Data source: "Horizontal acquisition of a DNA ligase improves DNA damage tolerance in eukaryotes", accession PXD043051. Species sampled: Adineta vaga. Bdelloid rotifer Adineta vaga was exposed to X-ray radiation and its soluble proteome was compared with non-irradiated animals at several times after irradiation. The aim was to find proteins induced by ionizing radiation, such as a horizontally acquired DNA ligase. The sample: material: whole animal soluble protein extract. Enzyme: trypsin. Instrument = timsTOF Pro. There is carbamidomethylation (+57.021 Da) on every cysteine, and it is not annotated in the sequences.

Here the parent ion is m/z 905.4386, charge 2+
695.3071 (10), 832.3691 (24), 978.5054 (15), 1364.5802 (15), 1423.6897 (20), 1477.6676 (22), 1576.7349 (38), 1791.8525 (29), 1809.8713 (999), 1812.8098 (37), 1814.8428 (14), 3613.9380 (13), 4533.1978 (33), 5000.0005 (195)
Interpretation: SAVEHGNHPFGACLVSK
Confidence: 0.90
Mods: only the fixed ones
Theoretical neutral mass: 1808.8628 Da
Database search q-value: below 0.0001
Precursor neutral mass: 1808.863 Da
Order not shown by the fragments: S1-E4, H5-N7, P9-C13, S16-K17
Peaks accounted for:
1809.87	p
1576.73	b15
832.37	b8
1477.67	b14
1423.69	y13
978.51	y9
1364.58	b13
695.31	b7